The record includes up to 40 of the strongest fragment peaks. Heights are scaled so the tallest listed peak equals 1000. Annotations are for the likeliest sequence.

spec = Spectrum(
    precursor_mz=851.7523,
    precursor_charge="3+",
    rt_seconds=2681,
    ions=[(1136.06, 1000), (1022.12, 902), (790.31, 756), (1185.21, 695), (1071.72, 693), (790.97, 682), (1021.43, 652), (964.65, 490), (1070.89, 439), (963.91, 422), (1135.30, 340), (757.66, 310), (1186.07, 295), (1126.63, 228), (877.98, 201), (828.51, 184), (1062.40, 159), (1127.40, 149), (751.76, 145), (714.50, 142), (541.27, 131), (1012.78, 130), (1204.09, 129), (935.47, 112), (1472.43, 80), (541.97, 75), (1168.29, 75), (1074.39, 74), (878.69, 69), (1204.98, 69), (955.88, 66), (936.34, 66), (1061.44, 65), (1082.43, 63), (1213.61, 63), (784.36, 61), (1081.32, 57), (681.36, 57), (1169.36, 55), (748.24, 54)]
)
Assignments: 1081.32 -> y9; 541.27 -> y9 2+; 748.24 -> y13 2+; 877.98 -> y15 2+ +ME; 935.47 -> y16 2+ +D; 963.91 -> y17 2+ +G; 1021.43 -> y18 2+ +D; 681.36 -> y18 3+; 1070.89 -> y19 2+ +V; 714.50 -> y19 3+; 1135.30 -> y20 2+ +E; 757.66 -> y20 3+; 1185.21 -> y21 2+ +V; 828.51 -> y22 3+ +L; 1074.39 -> b19 2+; 1204.09 -> b22 2+ +GMA; 1126.63 -> y20-H2O 2+; 1012.78 -> y18-H2O 2+ or y18-NH3 2+; 1062.40 -> y19-H2O 2+ or y19-NH3 2+
Sequences that fit:
1. ALVEVDGDMEKAVDYLRENGMAK | very high
Modified residues: none
Theoretical neutral mass: 2552.2251 Da
Precursor mass error: +3.9 ppm
Explained intensity: 43%
Backbone bonds with an ion: 12 of 22
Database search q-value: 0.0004
Species: Trichococcus patagoniensis
Order taken from the database: M9-E10, K11-D14, Y15-N19, G20-A22

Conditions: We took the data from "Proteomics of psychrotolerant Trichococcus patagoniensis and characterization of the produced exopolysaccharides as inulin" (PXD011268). Organism: Trichococcus patagoniensis. Experimental condition: strain: DSM 18806T; material: cells; treatment: growth at 30 °C; extract: French press lysate, in-gel tryptic digest; fraction: gel slice c. The digest was prepared with trypsin. Peptides were fragmented with CID and the spectra were recorded on LTQ Orbitrap. Fragment m/z values are accurate only to about 0.5.